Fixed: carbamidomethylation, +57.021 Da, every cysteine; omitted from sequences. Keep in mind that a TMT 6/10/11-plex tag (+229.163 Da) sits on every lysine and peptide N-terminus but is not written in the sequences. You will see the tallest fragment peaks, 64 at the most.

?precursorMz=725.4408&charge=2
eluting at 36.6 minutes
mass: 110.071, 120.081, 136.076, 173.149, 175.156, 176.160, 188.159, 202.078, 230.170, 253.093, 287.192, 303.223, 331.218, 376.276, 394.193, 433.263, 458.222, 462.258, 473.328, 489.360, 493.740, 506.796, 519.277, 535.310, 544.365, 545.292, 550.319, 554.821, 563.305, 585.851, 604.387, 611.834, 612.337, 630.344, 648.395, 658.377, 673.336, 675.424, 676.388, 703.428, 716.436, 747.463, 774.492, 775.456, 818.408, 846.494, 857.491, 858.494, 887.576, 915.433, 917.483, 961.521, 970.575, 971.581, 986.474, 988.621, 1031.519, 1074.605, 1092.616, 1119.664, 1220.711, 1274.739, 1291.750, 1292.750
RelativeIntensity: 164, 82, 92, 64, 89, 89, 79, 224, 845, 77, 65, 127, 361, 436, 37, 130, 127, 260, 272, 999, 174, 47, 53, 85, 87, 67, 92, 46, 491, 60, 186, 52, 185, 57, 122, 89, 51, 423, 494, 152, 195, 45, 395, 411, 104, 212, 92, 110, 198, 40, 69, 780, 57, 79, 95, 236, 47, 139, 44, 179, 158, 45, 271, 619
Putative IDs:
  TMTIVADLK: 0.99
PTMs: only the fixed ones
Elemental formula: C59[13C]8H118N12[15N]2O18S
Theoretical neutral mass: 1448.8678 Da
Bonds covered: 8 of 8
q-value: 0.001
Precursor neutral mass: 1448.867 Da
Order not shown by the fragments: none
Interpreted peaks:
230.170 intact tag
303.223 a1
331.218 b1
376.276 y1
462.258 b2
489.360 y2
535.310 a3
545.292 b3-H2O
563.305 b3
604.387 y3
648.395 a4
658.377 b4-H2O
675.424 y4
676.388 b4
716.436 p-H2O²⁺
747.463 a5
774.492 y5
775.456 b5
846.494 b6
887.576 y6
961.521 b7
988.621 y7
1074.605 b8
1119.664 y8

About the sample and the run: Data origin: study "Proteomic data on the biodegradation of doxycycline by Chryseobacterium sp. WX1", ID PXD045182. The sample originates from Chryseobacterium sp. P567. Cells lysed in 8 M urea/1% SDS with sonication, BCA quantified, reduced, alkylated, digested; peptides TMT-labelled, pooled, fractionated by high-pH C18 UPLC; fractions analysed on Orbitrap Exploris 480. Sample conditions: strain: WX1; material: cells; time: 24 h; medium: doxycycline degradation medium. Proteolytic enzyme: trypsin. Fragmentation: HCD; instrument: Orbitrap Exploris 480.